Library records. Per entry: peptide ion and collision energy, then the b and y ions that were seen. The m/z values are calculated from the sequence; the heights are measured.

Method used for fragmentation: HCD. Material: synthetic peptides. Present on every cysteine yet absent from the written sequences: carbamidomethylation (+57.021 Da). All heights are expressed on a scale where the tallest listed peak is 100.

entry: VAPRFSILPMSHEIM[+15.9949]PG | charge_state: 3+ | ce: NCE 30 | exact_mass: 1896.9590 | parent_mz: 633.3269
171.1128[4] b2
173.0921[100] y2
268.1656[1] b3
320.1275[4] y3
329.6872[1] b6^2+
442.7713[1] b8^2+
491.2976[1] b9^2+
507.7228[2] y9^2+
571.3351[1] b5
658.3671[4] b6
668.8633[6] b12^2+
733.3846[29] b13^2+
771.4512[24] b7
789.9267[19] b14^2+
863.4444[27] b15^2+
864.4340[16] y15^2+
884.5353[22] b8
1014.4383[8] y9
1112.6285[1] b10
1199.6605[3] b11

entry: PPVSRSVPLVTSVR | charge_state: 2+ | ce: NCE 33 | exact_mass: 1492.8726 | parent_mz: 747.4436
175.1190[100] y1
294.1812[9] b3
361.2194[6] y3
462.2671[6] y4
467.2794[17] b9^2+
516.8137[13] b10^2+
537.3143[13] b5
557.3406[10] y10^2+
561.3355[6] y5
567.3375[15] b11^2+
600.8566[9] y11^2+
610.8535[7] b12^2+
698.9172[35] y13^2+
723.4148[25] b7
771.4723[45] y7
870.5407[15] y8
933.5516[9] b9
957.5728[43] y9
1032.6200[17] b10
1220.6997[10] b12
1319.7682[18] b13

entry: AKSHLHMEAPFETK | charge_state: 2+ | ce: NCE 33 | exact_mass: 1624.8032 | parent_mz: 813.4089
147.1128[44] y1
248.1605[95] y2
537.3143[59] b5
621.3243[90] y5
674.3733[57] b6
692.3614[50] y6
713.8428[38] y12^2+
805.4138[43] b7
934.4564[40] b8
952.4445[43] y8
1005.4935[100] b9
1089.5034[96] y9
1202.5874[43] y10
1378.6572[71] b12

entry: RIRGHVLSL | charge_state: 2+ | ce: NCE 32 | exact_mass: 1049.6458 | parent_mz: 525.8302
132.1019[22] y1
219.1339[48] y2
310.6906[48] b5^2+
360.2248[49] b6^2+
416.7668[100] b7^2+
460.2829[73] b8^2+
483.3150[16] b4
894.5519[30] y8